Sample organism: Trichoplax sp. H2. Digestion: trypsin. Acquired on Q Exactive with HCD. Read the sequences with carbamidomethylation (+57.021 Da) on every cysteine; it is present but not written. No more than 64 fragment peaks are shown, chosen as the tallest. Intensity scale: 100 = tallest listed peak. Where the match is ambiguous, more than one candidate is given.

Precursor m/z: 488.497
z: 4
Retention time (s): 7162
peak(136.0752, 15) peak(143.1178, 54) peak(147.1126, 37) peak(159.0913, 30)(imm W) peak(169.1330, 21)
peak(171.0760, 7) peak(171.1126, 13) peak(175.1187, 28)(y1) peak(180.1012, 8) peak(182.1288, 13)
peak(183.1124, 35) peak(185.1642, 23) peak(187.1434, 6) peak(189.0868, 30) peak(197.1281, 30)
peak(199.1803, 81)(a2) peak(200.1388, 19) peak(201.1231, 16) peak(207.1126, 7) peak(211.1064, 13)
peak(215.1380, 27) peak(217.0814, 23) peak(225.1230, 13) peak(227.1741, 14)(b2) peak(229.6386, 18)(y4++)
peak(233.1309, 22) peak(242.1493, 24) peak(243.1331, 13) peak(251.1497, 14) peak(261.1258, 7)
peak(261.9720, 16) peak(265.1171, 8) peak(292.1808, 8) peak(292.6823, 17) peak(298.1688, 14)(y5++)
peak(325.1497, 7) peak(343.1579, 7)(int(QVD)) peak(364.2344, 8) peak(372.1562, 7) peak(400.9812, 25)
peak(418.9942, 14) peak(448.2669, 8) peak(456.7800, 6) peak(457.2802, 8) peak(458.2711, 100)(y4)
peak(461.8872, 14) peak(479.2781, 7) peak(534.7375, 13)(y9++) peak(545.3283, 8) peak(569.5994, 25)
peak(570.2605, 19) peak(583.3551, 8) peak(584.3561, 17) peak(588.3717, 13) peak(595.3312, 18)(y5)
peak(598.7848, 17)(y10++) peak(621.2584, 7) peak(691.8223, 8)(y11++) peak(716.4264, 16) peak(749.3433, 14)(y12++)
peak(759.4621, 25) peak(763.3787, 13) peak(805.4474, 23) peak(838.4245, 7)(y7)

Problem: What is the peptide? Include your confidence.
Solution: IIQVDWKDDNEHPVSR
Probability correct: 0.99